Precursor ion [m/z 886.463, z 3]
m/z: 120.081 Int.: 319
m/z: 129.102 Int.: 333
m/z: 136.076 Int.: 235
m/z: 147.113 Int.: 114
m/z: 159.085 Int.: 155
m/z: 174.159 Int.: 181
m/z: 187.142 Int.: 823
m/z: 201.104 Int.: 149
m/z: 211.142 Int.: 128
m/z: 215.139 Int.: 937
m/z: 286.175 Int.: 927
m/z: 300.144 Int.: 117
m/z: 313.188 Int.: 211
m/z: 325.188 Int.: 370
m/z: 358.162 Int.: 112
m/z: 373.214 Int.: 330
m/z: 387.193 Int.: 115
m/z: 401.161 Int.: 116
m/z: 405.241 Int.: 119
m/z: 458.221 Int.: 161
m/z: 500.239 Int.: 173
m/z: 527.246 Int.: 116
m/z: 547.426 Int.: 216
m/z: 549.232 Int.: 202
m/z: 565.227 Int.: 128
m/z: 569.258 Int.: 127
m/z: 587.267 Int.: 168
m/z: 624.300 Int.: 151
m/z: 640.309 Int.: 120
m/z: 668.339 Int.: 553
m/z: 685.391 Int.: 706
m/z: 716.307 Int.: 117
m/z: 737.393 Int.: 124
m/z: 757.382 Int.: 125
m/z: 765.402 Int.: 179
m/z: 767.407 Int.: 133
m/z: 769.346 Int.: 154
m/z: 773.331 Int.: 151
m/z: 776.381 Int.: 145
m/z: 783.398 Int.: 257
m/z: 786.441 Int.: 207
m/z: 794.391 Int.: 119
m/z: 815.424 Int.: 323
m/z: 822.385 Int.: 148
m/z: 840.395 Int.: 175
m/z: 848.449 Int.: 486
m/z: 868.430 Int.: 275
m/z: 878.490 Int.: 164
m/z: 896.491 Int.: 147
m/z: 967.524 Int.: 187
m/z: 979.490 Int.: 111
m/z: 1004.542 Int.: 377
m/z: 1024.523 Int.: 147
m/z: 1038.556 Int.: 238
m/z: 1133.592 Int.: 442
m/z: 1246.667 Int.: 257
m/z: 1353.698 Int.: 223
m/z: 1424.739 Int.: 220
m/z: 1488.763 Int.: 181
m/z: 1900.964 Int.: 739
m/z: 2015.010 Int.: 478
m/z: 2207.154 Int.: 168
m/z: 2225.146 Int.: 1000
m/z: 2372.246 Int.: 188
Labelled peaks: {"147.113": "y(1)", "685.391": "y(6)", "848.449": "y(7)", "1004.542": "y(9)", "1133.592": "y(10)", "1246.667": "y(11)", "1488.763": "y(13)", "1900.964": "y(17)", "2015.010": "y(18)", "2225.146": "y(20)", "215.139": "b(2)", "286.175": "b(3)", "129.102": "y(1)-H2O", "2207.154": "y(20)-H2O", "187.142": "a(2)", "211.142": "int. PI", "313.188": "int. PSK", "325.188": "int. PIN", "527.246": "int. PSDIN", "624.300": "int. PINPSD", "120.081": "imm. F", "136.076": "imm. Y"}
Potential peptides:
1) TLAFPINPSDINQLEGVYPSKPEK [99%]
PTMs: none; Molecular formula: C121H189N29O38; Theoretical neutral mass: 2656.3748 Da; Backbone bonds with an ion: 12 of 23; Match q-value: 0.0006

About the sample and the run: Protease for the digest: trypsin.